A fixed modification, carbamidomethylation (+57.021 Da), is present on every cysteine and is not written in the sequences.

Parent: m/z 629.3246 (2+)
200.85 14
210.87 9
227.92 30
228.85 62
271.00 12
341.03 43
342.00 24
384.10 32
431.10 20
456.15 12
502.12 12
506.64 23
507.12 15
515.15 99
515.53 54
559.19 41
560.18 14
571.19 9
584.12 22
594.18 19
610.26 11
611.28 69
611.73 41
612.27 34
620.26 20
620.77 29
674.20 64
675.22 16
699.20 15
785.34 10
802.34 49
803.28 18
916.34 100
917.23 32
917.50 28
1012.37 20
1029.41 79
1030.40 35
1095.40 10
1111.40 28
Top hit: VEINQDGANAVK
Reliability: confident
Bond coverage: 9 of 11; Termini: one end was not made by the enzyme
Labelled peaks:
a2 200.85
b2-H2O 210.87
b2 228.85
y4 431.10
b4 456.15
y5 502.12
y10²⁺ 515.15
y6 559.19
y6 M+1 560.18
b5 584.12
parent-H2O²⁺ 620.26
y7 674.20
y7 M+1 675.22
b6 699.20
y8-NH3 785.34
y8 802.34
y8 M+1 803.28
y9 916.34
y9 M+1 917.23
b10 1012.37
y10 1029.41
y10 M+1 1030.40
b11 1111.40

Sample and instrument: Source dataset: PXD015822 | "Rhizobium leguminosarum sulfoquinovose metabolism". The analysed material came from Rhizobium cf. leguminosarum. Sample conditions: material: whole cell lysate; treatment: sulfoquinovose. Proteolysis: trypsin. Run on LTQ Orbitrap Elite, fragmented with CID. Fragments were measured at unit resolution, so match them within 0.5 m/z.